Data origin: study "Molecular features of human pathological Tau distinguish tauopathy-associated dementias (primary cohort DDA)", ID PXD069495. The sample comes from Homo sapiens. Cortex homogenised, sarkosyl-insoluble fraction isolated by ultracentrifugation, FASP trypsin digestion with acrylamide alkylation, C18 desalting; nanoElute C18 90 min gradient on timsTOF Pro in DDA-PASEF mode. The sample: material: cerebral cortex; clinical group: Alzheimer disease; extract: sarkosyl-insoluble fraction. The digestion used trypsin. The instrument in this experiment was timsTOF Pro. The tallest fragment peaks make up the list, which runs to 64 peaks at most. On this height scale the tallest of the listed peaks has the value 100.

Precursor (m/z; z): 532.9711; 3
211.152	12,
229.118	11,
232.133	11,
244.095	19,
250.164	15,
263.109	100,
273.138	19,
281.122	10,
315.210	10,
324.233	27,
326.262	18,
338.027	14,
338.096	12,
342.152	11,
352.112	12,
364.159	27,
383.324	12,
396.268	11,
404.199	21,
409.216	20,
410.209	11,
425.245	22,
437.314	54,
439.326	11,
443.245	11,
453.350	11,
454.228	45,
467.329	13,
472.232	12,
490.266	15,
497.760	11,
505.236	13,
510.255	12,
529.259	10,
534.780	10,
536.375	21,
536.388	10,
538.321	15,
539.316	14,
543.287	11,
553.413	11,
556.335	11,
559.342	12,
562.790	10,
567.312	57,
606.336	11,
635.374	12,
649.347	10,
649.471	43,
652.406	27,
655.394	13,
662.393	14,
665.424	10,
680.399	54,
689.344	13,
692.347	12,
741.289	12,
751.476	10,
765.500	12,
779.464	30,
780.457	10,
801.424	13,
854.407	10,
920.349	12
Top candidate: DQPIILVLLDITPM(ox) (65%); or DQPIILVLLDITP(ox)M (30%)
Too few site-determining ions to place the modification firmly.
Neutral mass: 1595.891 Da
Assignments for the leading candidate:
- 263.109: y2
- 567.312: b5
- 437.314: internal PIIL
- 680.399: b6
- 454.228: b4
- 649.471: internal PIILVL
- 779.464: b7
- 652.406: a6
- 364.159: y3
- 244.095: b2
- 662.393: b6-H2O
- 439.326: internal IILV
- 751.476: a7